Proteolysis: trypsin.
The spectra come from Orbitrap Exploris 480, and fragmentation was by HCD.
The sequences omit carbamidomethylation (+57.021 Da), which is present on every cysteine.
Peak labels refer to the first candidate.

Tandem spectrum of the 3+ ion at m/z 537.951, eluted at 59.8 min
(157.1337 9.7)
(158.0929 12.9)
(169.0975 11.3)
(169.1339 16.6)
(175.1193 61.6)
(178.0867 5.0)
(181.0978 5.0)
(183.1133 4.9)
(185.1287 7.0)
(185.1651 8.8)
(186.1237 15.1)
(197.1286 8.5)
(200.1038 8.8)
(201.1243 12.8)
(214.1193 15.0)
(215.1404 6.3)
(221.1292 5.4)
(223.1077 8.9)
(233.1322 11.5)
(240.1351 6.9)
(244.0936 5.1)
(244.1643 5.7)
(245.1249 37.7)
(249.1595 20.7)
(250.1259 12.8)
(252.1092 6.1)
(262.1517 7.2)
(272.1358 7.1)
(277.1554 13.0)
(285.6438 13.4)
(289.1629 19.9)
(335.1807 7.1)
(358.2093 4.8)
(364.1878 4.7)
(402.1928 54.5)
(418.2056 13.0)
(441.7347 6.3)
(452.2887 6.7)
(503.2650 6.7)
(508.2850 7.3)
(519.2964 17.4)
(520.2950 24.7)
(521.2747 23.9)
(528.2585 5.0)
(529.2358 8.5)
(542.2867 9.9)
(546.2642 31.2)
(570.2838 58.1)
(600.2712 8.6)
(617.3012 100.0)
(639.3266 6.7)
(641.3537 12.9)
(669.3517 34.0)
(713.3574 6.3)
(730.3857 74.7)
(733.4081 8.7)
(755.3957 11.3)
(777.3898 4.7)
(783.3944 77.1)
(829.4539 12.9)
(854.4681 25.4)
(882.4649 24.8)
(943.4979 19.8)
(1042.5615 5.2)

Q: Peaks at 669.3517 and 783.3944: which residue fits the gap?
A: Taking the difference yields 114.0427, in agreement with asparagine (N), residue mass 114.0429.

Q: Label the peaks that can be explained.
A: 175.12 is y1, 289.16 is y2, 418.21 is y3, 546.26 is y4, 617.30 is y5, 730.39 is y6, 829.45 is y7, 943.50 is y8, 1042.56 is y9, 402.19 is b3, 250.13 is b4^2, 570.28 is b5, 285.64 is b5^2, 669.35 is b6, 335.18 is b6^2, 783.39 is b7, 882.46 is b8, 441.73 is b8^2, 158.09 is y1-NH3, 272.14 is y2-NH3, 528.26 is y4-H2O, 529.24 is y4-NH3, 600.27 is y5-NH3, 713.36 is y6-NH3, 542.29 is a5, 641.35 is a6, 755.40 is a7, 854.47 is a8, 157.13 is int. LA-CO, 169.10 is int. PA, 185.13 is int. LA, 186.12 is int. VN-CO, 200.10 is int. AQ, 214.12 is int. VN, 244.09 is int. EN

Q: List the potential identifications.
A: RMNPAVNVLAQENR
Confidence: confident